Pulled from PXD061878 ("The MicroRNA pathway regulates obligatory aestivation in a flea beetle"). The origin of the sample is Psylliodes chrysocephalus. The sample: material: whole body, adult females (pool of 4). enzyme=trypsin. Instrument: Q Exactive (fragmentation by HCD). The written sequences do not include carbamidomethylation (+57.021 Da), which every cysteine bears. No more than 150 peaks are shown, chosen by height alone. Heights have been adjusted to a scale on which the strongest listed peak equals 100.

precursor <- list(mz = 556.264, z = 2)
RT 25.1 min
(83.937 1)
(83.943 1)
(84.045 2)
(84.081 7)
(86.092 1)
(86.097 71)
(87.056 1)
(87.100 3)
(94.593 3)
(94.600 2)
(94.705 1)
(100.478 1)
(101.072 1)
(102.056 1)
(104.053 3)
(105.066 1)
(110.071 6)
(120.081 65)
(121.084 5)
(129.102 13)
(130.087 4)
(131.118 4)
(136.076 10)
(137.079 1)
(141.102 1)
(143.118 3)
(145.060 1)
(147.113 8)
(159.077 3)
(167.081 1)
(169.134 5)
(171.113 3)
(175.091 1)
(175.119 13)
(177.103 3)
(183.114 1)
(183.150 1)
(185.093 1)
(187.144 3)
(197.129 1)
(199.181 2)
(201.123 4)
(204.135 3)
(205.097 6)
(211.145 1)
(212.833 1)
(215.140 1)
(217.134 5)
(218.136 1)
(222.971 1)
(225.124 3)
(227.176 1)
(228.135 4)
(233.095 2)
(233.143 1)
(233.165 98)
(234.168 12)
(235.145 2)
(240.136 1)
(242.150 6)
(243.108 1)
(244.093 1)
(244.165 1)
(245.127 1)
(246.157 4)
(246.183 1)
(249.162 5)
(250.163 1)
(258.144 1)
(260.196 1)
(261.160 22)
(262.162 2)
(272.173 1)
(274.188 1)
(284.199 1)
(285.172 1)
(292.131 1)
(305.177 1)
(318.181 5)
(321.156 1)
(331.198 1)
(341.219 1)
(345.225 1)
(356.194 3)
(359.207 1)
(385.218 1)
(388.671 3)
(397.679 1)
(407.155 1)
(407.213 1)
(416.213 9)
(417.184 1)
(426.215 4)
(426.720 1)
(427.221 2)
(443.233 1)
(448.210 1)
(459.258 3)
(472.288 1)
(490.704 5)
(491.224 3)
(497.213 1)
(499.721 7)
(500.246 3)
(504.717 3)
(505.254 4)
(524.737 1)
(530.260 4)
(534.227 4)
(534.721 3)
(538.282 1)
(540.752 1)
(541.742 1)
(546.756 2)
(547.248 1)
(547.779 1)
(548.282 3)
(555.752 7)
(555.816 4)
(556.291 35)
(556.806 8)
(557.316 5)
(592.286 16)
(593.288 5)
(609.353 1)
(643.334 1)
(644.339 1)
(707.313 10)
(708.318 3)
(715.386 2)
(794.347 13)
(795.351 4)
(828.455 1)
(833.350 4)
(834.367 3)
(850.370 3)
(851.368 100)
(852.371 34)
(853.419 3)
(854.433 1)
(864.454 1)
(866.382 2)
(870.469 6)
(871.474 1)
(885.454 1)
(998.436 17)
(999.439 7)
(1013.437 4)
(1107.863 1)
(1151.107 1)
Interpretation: LFGSDSCVAR (firm, 99%)
Calculated monoisotopic mass: 1110.5128 Da | Explained intensity: 64% | Backbone bonds with an ion: 9 of 9 | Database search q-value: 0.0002 | Protein match: K Homology domain-containing protein (PSYICH_LOCUS2479, A0A9P0G957) | Order taken from the database: none
Matched peaks:
86.097: Imm-L/I
87.100: Imm-L/I isotope
120.081: Imm-F
121.084: Imm-F isotope
143.118: VA-CO internal
145.060: GS internal
171.113: VA internal
175.119: y1
177.103: FG-CO internal
205.097: FG internal
233.165: a2
234.168: a2 isotope
246.157: y2
261.160: b2
262.162: b2 isotope
292.131: FGS internal
318.181: b3
345.225: y3
388.671: y7-H2O 2+
397.679: y7 2+
407.155: FGSD internal
417.184: y8-H2O 2+
499.721: y9 2+
505.254: y4
592.286: y5
593.288: y5 isotope
707.313: y6
708.318: y6 isotope
794.347: y7
795.351: y7 isotope
833.350: y8-H2O
851.368: y8
852.371: y8 isotope
998.436: y9
999.439: y9 isotope